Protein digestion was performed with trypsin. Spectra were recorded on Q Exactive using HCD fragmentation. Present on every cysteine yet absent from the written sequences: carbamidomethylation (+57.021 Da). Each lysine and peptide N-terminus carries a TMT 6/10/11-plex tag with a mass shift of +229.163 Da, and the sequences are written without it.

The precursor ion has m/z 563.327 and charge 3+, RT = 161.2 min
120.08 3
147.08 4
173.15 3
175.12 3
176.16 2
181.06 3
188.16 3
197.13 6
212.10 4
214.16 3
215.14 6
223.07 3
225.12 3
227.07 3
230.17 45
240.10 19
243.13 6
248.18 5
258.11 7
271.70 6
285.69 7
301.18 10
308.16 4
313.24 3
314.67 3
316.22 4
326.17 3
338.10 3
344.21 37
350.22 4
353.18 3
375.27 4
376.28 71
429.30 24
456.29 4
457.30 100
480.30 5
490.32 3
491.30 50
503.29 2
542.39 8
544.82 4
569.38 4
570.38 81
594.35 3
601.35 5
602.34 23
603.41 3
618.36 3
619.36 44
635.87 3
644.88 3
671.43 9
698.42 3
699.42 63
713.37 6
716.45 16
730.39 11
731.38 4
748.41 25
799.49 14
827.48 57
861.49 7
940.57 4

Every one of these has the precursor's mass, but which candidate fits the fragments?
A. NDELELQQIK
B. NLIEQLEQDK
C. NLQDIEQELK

The answer is B. Looking at matched b and y ions, we get 2 for A, 11 for B and 3 for C.

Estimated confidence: firm
Assignments: 457.30: b2, 570.38: b3, 376.28: y1, 699.42: b4, 827.48: b5, 491.30: y2, 230.17: cleaved tag, 619.36: y3, 344.21: b1, 748.41: y4, 429.30: a2, 602.34: y3-NH3, 240.10: internal-EQ-H2O, 799.49: a5, 730.39: y4-H2O, 301.18: y3-H2O²⁺, 671.43: a4, 542.39: a3, 258.11: internal-EQ, 861.49: y5, 243.13: internal-IE, 215.14: internal-IE-CO, 601.35: y3-H2O, 940.57: b6, 731.38: y4-NH3, 316.22: a1, 225.12: internal-IE-H2O